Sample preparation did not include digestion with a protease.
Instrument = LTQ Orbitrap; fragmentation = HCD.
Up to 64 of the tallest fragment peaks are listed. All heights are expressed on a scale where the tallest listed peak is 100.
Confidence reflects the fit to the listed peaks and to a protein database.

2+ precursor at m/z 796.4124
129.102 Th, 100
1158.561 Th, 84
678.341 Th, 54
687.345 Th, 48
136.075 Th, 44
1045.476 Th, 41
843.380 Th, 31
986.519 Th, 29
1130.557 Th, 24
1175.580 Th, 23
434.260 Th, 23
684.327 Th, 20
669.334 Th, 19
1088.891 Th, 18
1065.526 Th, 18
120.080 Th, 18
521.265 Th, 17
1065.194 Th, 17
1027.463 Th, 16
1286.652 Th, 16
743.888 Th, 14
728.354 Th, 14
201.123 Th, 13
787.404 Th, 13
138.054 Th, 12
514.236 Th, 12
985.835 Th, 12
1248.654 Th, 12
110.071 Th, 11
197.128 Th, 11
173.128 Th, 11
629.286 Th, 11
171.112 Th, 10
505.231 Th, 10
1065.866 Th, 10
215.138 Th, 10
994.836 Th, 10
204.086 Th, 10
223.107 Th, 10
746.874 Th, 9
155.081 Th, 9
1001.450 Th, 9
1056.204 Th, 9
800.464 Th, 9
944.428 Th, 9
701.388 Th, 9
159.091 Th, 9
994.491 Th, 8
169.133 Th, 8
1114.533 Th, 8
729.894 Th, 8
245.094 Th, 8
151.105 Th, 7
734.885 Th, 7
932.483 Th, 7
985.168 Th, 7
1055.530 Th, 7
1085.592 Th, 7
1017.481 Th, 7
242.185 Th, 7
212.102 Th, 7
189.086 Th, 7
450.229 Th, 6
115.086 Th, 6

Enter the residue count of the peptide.
The peptide has 14 residues.

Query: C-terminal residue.
Serine, S.

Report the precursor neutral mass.
Applying (m/z − 1.00728) × 2 yields 1590.810 Da.

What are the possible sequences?
DRDLEVDTTLKSLS
Confidence: very high

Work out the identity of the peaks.
201.123 = y2-18; 434.260 = y4; 514.236 = b9-18^2; 629.286 = b5; 678.341 = b12-18^2; 687.345 = b12^2; 728.354 = b6; 729.894 = y13-18^2; 734.885 = b13-18^2; 743.888 = b13^2; 787.404 = precursor-18^2; 843.380 = b7; 944.428 = b8; 1017.481 = a9; 1027.463 = b9-18; 1045.476 = b9; 1130.557 = a10; 1158.561 = b10; 1286.652 = b11

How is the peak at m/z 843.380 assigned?
m/z 843.380 is due to b7, that is, the first 7 residues (DRDLEVD), charge 1+.

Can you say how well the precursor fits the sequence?
That is an error of +0.1 ppm, since the calculated m/z is 796.4123.

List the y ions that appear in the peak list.
y4.

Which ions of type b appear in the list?
b5, b6, b7, b8, b9, b10, b11, b12 and b13.